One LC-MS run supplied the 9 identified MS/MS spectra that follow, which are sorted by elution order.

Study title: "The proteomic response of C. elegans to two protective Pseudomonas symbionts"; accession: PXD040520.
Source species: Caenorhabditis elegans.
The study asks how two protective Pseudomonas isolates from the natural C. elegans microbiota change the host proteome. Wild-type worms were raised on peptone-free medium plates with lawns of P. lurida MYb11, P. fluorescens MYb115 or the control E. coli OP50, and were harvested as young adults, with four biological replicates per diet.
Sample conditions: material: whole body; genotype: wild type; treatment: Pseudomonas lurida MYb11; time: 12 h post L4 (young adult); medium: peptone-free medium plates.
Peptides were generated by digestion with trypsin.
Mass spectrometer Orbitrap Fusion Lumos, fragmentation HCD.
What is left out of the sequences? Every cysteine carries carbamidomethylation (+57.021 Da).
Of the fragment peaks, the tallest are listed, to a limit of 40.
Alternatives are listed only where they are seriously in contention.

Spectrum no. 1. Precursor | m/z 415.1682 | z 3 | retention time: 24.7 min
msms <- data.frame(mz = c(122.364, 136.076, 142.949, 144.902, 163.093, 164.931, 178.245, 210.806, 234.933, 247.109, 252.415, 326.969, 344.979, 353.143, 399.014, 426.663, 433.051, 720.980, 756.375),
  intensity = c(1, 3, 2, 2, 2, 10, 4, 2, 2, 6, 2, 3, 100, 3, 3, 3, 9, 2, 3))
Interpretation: EYVM(ox)CHTCK
Probability: 90%
Intensity explained: 5%
Cleavages seen: 2 of 8
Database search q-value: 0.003
Source protein: Eukaryotic translation initiation factor 2 subunit 2 (eif-2beta, Q21230)
Protein positions: 189-197
Fragment ions:
136.076	immonium Y
353.143	y(5)++
426.663	y(6)++

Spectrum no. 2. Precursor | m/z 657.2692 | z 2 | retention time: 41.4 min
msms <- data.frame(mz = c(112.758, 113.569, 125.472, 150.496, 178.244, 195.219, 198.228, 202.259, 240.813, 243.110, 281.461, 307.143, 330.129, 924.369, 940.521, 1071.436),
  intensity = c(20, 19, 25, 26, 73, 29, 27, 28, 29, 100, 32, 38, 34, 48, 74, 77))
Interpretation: NQFETEEECK
Probability: 90%
Intensity explained: 39%
Cleavages seen: 3 of 9
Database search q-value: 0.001
Source protein: Spondin-1 (spon-1, Q19305)
Protein positions: 660-669
Fragment ions:
243.110	b(2)
307.143	y(2)
924.369	y(7)
1071.436	y(8)

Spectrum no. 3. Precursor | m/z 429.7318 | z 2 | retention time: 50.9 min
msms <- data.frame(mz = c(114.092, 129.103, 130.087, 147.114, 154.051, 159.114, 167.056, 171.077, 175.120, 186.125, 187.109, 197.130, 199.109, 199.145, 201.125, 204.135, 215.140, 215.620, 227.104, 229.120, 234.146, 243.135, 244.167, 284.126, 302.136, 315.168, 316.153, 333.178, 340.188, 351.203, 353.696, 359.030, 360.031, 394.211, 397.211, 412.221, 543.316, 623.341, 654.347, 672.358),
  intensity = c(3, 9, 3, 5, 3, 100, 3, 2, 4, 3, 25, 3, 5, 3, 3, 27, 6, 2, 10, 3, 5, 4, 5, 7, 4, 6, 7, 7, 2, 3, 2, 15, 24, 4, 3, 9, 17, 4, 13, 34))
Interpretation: SVELPEGK
Probability: 99%
Intensity explained: 78%
Cleavages seen: 6 of 7
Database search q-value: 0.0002
Source protein: Alcohol dehydrogenase class-3 (adh-5, Q17335)
Protein positions: 248-255
Fragment ions:
129.103	y(1)-H2O
130.087	y(1)-NH3
147.114	y(1)
159.114	a(2)
186.125	y(2)-H2O
187.109	b(2)
199.109	PE-CO internal
201.125	VE-CO internal
204.135	y(2)
215.140	EL-CO internal
215.620	y(4)++
227.104	PE internal
229.120	VE internal
243.135	EL internal
284.126	PEG internal
315.168	y(3)-H2O
316.153	b(3)
333.178	y(3)
340.188	ELP internal
397.211	LPEG internal
412.221	y(4)-H2O
543.316	y(5)
654.347	y(6)-H2O
672.358	y(6)

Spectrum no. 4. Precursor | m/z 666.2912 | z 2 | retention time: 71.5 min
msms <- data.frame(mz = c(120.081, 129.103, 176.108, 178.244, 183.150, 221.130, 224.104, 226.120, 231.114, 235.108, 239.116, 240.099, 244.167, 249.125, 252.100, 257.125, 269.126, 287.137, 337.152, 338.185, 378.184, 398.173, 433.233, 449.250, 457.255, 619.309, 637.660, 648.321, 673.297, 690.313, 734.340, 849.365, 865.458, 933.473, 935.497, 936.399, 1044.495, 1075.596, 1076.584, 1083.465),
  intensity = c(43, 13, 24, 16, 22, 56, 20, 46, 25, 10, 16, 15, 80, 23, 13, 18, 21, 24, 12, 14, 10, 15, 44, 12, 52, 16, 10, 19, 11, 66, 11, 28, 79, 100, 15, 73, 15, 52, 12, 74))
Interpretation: FTFSDDENSAAK
Probability: 90%
Intensity explained: 30%
Cleavages seen: 5 of 11
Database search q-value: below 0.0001
Source protein: Nuclear export mediator factor NEMF (CELE_Y82E9BR.18, Q9BKR5)
Protein positions: 152-163
Fragment ions:
120.081	immonium F
129.103	y(1)-H2O
221.130	a(2)
231.114	b(2)-H2O
249.125	b(2)
378.184	b(3)-H2O
619.309	y(6)
734.340	y(7)
849.365	y(8)
936.399	y(9)
1083.465	y(10)

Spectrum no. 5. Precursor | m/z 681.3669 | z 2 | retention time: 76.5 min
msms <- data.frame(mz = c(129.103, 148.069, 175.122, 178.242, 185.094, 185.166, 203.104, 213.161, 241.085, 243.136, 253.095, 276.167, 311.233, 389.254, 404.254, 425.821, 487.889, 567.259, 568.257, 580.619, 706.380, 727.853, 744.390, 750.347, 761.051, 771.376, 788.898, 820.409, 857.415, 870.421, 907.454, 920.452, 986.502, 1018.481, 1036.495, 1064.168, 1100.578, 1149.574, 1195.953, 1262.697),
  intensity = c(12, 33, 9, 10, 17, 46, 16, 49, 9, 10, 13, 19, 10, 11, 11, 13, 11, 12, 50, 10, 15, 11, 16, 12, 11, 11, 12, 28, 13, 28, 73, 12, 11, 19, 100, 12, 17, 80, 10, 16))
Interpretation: VLIESNSETITR
Probability: 99%
Intensity explained: 52%
Cleavages seen: 8 of 11
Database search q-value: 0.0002
Source protein: Flavin-containing monooxygenase (C01H6.4, Q17585)
Protein positions: 117-128
Fragment ions:
175.122	y(1)
185.166	a(2)
213.161	b(2)
243.136	IE internal
276.167	y(2)
389.254	y(3)
706.380	y(6)
820.409	y(7)
907.454	y(8)
1018.481	y(9)-H2O
1036.495	y(9)
1149.574	y(10)

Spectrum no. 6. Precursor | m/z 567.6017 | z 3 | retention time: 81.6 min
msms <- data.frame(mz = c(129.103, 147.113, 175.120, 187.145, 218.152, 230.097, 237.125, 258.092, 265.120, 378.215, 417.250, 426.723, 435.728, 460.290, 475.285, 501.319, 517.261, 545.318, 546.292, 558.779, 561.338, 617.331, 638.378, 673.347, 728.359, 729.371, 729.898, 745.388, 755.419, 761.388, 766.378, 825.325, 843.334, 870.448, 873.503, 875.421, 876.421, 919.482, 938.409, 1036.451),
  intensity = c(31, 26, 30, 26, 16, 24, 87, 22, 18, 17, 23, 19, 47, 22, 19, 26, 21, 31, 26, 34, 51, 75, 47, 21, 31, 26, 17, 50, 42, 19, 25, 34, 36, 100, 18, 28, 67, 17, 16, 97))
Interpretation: LCDHETSLQAELER
Probability: 90%
Intensity explained: 23%
Cleavages seen: 6 of 13
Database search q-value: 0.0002
Source protein: Intermediate filament protein ifc-1 (ifc-1, O45168)
Protein positions: 358-371
Fragment ions:
175.120	y(1)
417.250	y(3)
546.292	y(4)
617.331	y(5)
728.359	y(6)-NH3
745.388	y(6)
825.325	b(7)-H2O
843.334	b(7)
938.409	b(8)-H2O

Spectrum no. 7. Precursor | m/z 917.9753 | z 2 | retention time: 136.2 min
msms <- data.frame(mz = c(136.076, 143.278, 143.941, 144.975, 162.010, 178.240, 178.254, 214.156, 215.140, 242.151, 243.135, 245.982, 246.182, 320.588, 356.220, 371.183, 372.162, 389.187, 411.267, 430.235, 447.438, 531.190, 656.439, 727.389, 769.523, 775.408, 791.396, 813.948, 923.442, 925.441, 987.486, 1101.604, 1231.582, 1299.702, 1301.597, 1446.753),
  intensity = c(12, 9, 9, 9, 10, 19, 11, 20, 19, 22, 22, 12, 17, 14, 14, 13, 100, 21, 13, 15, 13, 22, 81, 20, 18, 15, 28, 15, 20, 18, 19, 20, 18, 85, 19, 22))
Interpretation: QIM(ox)FPTGCDIPLTVVK
Probability: 90%
Intensity explained: 52%
Cleavages seen: 7 of 15
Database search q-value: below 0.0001
Source protein: Probable arginine--tRNA ligase, cytoplasmic (rars-1, Q19825)
Protein positions: 416-431
Fragment ions:
214.156	a(2)
215.140	LT internal
242.151	b(2)
246.182	y(2)
372.162	b(3)-NH3
389.187	b(3)
531.190	PTGCD internal
656.439	y(6)
769.523	y(7)
1101.604	y(10)
1299.702	y(12)

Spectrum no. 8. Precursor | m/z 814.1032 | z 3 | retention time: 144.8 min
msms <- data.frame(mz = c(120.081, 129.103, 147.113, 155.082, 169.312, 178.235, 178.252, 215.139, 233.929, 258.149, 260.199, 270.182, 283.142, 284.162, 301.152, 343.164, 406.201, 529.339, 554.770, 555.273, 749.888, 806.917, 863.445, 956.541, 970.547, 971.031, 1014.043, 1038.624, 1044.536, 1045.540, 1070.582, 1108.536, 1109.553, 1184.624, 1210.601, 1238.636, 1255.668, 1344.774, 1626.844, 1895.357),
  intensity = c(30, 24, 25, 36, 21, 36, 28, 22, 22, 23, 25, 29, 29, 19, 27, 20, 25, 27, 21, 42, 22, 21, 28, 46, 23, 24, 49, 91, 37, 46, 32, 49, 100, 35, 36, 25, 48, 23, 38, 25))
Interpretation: ATQISTLVEEIANNPNLKEDLK
Probability: 90%
Intensity explained: 35%
Cleavages seen: 10 of 21
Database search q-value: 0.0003
Source protein: 2-(3-amino-3-carboxypropyl)histidine synthase subunit 1 (dph-1, P49958)
Protein positions: 5-26
Fragment ions:
129.103	y(1)-H2O
147.113	y(1)
155.082	b(2)-H2O
260.199	y(2)
283.142	b(3)-H2O
301.152	b(3)
863.445	y(15)++
956.541	y(8)
1014.043	y(18)++
1070.582	y(9)
1184.624	y(10)
1238.636	y(11)-NH3
1255.668	y(11)
1626.844	y(14)

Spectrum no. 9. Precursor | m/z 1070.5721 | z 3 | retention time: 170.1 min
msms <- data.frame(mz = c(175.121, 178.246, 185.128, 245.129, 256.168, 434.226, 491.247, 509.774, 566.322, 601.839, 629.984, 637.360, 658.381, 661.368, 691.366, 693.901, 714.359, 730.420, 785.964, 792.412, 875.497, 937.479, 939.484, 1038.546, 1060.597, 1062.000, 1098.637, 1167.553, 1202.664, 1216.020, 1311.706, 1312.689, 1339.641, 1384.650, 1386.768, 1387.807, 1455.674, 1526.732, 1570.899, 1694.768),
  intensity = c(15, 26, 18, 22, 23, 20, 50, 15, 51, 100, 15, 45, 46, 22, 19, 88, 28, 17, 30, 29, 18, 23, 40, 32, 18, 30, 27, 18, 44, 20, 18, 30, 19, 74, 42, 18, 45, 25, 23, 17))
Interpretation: ILIHGGAGGVGQAAIAIALAAGCEVFTTVGSAEK
Probability: 90%
Intensity explained: 62%
Cleavages seen: 15 of 33
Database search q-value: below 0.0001
Source protein: Fatty acid synthase (fasn-1, P91871)
Protein positions: 1761-1794
Fragment ions:
185.128	AI internal
256.168	AAI internal
434.226	y(4)
491.247	y(5)
566.322	b(13)++
601.839	b(14)++
658.381	b(15)++
691.366	y(7)
693.901	b(16)++
785.964	b(18)++
792.412	y(8)
939.484	y(9)
1038.546	y(10)
1060.597	b(12)
1202.664	b(14)
1384.650	y(13)
1455.674	y(14)
1526.732	y(15)
1570.899	b(18)